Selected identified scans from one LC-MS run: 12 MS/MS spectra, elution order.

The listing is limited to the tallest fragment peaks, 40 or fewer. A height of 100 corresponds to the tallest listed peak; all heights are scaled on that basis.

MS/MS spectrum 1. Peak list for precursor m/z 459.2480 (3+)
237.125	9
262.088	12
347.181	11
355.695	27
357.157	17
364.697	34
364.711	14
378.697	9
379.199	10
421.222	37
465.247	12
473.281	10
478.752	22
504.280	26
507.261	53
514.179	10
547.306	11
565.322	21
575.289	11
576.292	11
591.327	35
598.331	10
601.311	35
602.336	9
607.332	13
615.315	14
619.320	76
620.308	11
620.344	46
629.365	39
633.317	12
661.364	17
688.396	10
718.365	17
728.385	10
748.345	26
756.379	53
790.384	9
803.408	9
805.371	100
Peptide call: YTRPTHLSC[Propionamide]VK, 99%
Calculated monoisotopic mass: 1374.7078 Da | Precursor error: +10.4 ppm | Bonds covered: 6 of 10 | Protein: Microtubule-associated protein 2 (MAP2, P11137) | Neutral mass: 1374.722 Da
Interpreted peaks:
619.320,b5
756.379,b6
507.261,y4
620.344,y5
421.222,b3
591.327,a5
601.311,b5-H2O
478.752,b8^2+
615.315,b10^2+
262.088,internal-SC[Propionamide]
547.306,y9-H2O^2+
728.385,a6
378.697,b6^2+
602.336,y5-H2O
237.125,a2

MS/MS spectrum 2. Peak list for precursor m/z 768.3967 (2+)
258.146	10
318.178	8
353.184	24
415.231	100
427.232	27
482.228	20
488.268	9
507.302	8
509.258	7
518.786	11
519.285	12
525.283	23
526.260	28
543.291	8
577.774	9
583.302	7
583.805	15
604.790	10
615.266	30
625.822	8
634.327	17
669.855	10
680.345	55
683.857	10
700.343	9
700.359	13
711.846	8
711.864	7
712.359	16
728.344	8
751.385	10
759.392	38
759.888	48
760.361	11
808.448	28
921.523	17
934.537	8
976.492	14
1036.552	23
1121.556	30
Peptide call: EQIEDLAKYVAEK, 90%
Calculated monoisotopic mass: 1534.7879 Da | Precursor error: -5.9 ppm | Bonds covered: 4 of 12 | Protein: Armadillo repeat-containing protein 3 (ARMC3, Q5W041) | Neutral mass: 1534.779 Da
Interpreted peaks:
759.888,precursor-NH3^2+
759.392,precursor-H2O^2+
615.266,b5
808.448,y7
353.184,b3-H2O
1036.552,y9
482.228,b4-H2O
921.523,y8
519.285,y9^2+ 13C
518.786,y9^2+
258.146,y2-H2O
700.343,a6
728.344,b6
583.302,y10^2+

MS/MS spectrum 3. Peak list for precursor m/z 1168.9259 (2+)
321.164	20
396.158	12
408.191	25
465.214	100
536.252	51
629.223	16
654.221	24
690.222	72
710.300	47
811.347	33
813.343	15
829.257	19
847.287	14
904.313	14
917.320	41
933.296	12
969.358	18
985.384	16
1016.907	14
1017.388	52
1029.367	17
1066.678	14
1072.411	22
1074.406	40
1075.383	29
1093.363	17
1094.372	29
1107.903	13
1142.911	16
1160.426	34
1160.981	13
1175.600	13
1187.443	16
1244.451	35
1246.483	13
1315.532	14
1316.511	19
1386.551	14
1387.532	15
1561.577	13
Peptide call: [Acetyl]-M[Oxidation]DPNC[Propionamide]SC[Propionamide]AAGDSC[Propionamide]TC[Propionamide]AGSC[Propionamide]K, 99%
Calculated monoisotopic mass: 2335.8306 Da | Precursor error: +2.8 ppm | Bonds covered: 14 of 19 | Protein: Metallothionein-2 (MT2A, P02795) | Neutral mass: 2335.837 Da
Interpreted peaks:
465.214,y4
690.222,b5
536.252,y5
710.300,y6
1074.406,y19^2+
1244.451,y11
1160.426,precursor-NH3^2+
811.347,y7
1075.383,b9-H2O
408.191,y3
1072.411,y9
321.164,y2
1093.363,b9
985.384,y8
1187.443,y10
1386.551,y13
1315.532,y12
933.296,b7-H2O

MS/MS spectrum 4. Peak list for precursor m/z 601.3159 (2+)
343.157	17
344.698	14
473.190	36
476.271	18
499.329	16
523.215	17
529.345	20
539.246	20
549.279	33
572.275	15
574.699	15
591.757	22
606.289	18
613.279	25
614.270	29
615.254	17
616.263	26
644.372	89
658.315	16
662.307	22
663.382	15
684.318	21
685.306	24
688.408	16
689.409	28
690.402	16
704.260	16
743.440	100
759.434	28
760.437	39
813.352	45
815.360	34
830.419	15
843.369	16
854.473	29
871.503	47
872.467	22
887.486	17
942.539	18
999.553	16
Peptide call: DSGAQVDLLQR, 99%
Calculated monoisotopic mass: 1200.6099 Da | Precursor error: +6.1 ppm | Bonds covered: 6 of 10 | Protein: Nesprin-1 (SYNE1, Q8NF91) | Neutral mass: 1200.617 Da
Interpreted peaks:
743.440,y6
644.372,y5
871.503,y7
854.473,y7-NH3
529.345,y4
942.539,y8
999.553,y9

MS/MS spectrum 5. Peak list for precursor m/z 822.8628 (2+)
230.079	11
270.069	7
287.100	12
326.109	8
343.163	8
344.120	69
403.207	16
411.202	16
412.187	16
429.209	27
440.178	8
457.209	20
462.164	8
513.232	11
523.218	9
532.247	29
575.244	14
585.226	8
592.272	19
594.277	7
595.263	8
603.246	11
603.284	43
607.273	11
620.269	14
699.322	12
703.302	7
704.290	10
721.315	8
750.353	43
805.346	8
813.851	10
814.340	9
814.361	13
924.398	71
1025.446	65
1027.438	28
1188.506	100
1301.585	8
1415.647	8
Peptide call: NDGGIYTC[Propionamide]FAENNR, 99%
Calculated monoisotopic mass: 1643.6998 Da | Precursor error: +6.8 ppm | Bonds covered: 10 of 13 | Protein: Contactin-1 (CNTN1, Q12860) | Neutral mass: 1643.711 Da
Interpreted peaks:
1188.506,y9
924.398,y7
344.120,b4
1025.446,y8
603.284,y5
750.353,y6
532.247,y4
429.209,a5
457.209,b5
592.272,a6
403.207,y3
620.269,b6
287.100,b3
699.322,y12-H2O^2+
513.232,y8^2+
230.079,b2
603.246,b6-NH3
704.290,b7-NH3
813.851,precursor-H2O^2+
814.340,precursor-NH3^2+
440.178,b5-NH3
1415.647,y12
721.315,b7
1301.585,y10
343.163,internal-DGGI
326.109,b4-H2O
270.069,b3-NH3
703.302,b7-H2O

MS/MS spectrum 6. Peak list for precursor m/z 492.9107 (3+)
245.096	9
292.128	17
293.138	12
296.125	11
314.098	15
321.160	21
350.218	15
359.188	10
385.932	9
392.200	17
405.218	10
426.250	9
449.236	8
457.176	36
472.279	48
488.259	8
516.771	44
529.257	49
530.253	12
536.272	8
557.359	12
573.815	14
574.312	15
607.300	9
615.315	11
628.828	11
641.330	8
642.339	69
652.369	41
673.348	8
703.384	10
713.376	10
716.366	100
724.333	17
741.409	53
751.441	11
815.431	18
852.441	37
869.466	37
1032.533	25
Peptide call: DSELYQVLHAC[Propionamide]K, 99%
Calculated monoisotopic mass: 1475.7079 Da | Precursor error: +1.6 ppm | Bonds covered: 7 of 11 | Protein: Dihydropyrimidinase-related protein 5 (DPYSL5, Q9BPU6) | Neutral mass: 1475.710 Da
Interpreted peaks:
642.339,y5
741.409,y6
529.257,y4
516.771,y8^2+
869.466,y7
852.441,y7-NH3
1032.533,y8
321.160,y2
292.128,internal-YQ
392.200,y3
314.098,b3-H2O
350.218,internal-VLH
628.828,y10-H2O^2+
405.218,internal-LYQ

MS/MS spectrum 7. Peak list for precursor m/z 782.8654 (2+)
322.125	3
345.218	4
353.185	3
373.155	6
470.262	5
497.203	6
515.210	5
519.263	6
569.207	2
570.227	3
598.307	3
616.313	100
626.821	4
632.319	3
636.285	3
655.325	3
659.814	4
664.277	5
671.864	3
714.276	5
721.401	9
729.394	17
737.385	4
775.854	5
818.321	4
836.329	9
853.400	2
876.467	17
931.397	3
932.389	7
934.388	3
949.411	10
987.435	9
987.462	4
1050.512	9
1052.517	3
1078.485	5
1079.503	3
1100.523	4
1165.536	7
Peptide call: GDLNDC[Propionamide]FIPC[Propionamide]TPK, 99%
Calculated monoisotopic mass: 1563.7062 Da | Precursor error: +6.4 ppm | Bonds covered: 7 of 12 | Protein: C-1-tetrahydrofolate synthase, cytoplasmic (MTHFD1, P11586) | Neutral mass: 1563.716 Da
Interpreted peaks:
616.313,y5
729.394,y6
876.467,y7
949.411,b8
836.329,b7
1050.512,y8
1165.536,y9
932.389,b8-NH3
373.155,internal-PC[Propionamide]T
519.263,y4
497.203,b5-H2O
515.210,b5
345.218,y3
818.321,b7-H2O
598.307,y5-H2O
931.397,b8-H2O
322.125,internal-C[Propionamide]F

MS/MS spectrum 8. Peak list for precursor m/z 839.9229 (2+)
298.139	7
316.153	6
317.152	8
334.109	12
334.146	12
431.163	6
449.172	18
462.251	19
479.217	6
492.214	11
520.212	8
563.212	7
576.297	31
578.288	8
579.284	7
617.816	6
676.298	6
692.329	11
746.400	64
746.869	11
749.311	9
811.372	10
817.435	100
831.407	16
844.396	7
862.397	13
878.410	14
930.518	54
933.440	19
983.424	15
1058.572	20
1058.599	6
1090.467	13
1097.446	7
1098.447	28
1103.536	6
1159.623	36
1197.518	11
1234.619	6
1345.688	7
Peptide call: SVM[Oxidation]DATQIAGLNC[Propionamide]LR, 99%
Calculated monoisotopic mass: 1677.8178 Da | Precursor error: +8.0 ppm | Bonds covered: 10 of 14 | Protein: Heat shock 70 kDa protein 4 (HSPA4, P34932) | Neutral mass: 1677.831 Da
Interpreted peaks:
817.435,y7
746.400,y6
930.518,y8
1159.623,y10
576.297,y4
1058.572,y9
462.251,y3
933.440,b9
449.172,b4
831.407,precursor-NH3^2+
862.397,b8
334.146,b3
334.109,internal-M[Oxidation]DA
746.869,y13^2+
492.214,a5
749.311,b7
520.212,b5
844.396,b8-H2O
1345.688,y12
431.163,b4-H2O
1103.536,b11

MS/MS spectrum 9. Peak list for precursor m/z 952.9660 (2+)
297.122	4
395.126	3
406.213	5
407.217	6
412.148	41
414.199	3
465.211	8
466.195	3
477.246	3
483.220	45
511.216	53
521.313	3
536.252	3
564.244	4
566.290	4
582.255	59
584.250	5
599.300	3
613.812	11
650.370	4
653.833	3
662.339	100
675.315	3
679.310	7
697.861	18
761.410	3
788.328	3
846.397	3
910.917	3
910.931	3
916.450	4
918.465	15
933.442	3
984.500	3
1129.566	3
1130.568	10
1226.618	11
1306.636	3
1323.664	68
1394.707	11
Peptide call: [Gln->pyro-Glu]-QGQDVAPPPNPGDQIFNK, 90%
Calculated monoisotopic mass: 1903.9064 Da | Precursor error: +5.8 ppm | Bonds covered: 8 of 17 | Protein: Microtubule-associated protein RP/EB family member 3 (MAPRE3, Q9UPY8) | Neutral mass: 1903.917 Da
Interpreted peaks:
662.339,y12^2+
1323.664,y12
582.255,b6
511.216,b5
483.220,a5
412.148,b4
697.861,y13^2+
918.465,y8
1394.707,y13
1226.618,y11
613.812,y11^2+
679.310,b7
406.213,internal-PPPN
564.244,b6-H2O
297.122,b3
653.833,y12-NH3^2+
1306.636,y12-NH3
1129.566,y10
395.126,b4-NH3
414.199,internal-QDVA
521.313,y4

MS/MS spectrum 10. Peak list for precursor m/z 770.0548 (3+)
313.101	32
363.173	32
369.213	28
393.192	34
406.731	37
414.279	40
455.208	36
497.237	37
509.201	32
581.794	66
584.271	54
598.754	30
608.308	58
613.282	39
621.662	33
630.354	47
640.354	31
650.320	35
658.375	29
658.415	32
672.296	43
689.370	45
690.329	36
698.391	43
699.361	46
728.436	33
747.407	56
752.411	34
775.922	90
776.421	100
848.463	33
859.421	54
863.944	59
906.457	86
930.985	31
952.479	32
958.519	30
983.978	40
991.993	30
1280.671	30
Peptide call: [Gln->pyro-Glu]-QTIGNSC[Propionamide]GTIGLIHAVANNQDK, 90%
Calculated monoisotopic mass: 2307.1277 Da | Precursor error: +6.4 ppm | Bonds covered: 7 of 21 | Protein: Ubiquitin carboxyl-terminal hydrolase isozyme L1 (UCHL1, P09936) | Neutral mass: 2307.143 Da
Interpreted peaks:
776.421,y15^2+ 13C
775.922,y15^2+
906.457,y17^2+
747.407,y14^2+
584.271,b6
859.421,y8
699.361,y20^3+
672.296,y6-NH3
497.237,b5
991.993,y19^2+

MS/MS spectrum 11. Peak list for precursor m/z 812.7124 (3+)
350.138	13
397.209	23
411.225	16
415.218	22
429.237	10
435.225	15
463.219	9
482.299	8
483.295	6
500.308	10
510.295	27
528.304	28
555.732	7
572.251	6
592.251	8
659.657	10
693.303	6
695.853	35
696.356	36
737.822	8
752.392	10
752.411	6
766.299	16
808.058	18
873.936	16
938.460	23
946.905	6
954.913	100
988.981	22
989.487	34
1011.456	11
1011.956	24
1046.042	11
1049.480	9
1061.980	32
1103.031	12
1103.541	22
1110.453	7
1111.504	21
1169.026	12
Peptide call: VDVTLPSSYHGAVC[Propionamide]GLC[Propionamide]GNMDR, 90%
Calculated monoisotopic mass: 2435.1032 Da | Precursor error: +5.0 ppm | Bonds covered: 9 of 21 | Protein: IgGFc-binding protein (FCGBP, Q9Y6R7) | Neutral mass: 2435.115 Da
Interpreted peaks:
954.913,y17^2+
1061.980,y19^2+
528.304,b5
510.295,b5-H2O
1011.956,y18^2+ 13C
397.209,b4-H2O
415.218,b4
1111.504,y20^2+
766.299,y6
1169.026,y21^2+
1011.456,y18^2+
429.237,internal-DVTL
500.308,a5
592.251,y5
737.822,y13^2+
1110.453,y9
555.732,y9^2+
572.251,internal-PSSYH

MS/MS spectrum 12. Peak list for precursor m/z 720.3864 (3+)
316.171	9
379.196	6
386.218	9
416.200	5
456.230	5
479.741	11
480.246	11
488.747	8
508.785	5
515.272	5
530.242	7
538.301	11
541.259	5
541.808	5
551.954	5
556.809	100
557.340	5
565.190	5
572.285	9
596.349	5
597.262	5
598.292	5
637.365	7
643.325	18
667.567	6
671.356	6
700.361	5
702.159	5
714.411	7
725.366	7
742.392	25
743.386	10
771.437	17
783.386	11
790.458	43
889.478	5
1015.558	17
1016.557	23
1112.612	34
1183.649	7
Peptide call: INC[Propionamide]VAAVFSAPPFPAAIGSQK, 90%
Calculated monoisotopic mass: 2158.1245 Da | Precursor error: +6.0 ppm | Bonds covered: 7 of 20 | Protein: PH and SEC7 domain-containing protein 3 (PSD3, Q9NYI0) | Neutral mass: 2158.137 Da
Interpreted peaks:
556.809,y11^2+
1112.612,y11
742.392,b7
643.325,b6
1015.558,y10
771.437,y8
572.285,b5
386.218,y8^2+
1183.649,y12
725.366,b7-NH3

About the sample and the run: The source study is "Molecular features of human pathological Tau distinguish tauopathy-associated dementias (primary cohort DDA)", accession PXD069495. This one is from Homo sapiens. Conditions of this sample: material: cerebral cortex; clinical group: Alzheimer disease; extract: sarkosyl-insoluble fraction. For digestion, trypsin was used. The instrument was timsTOF Pro.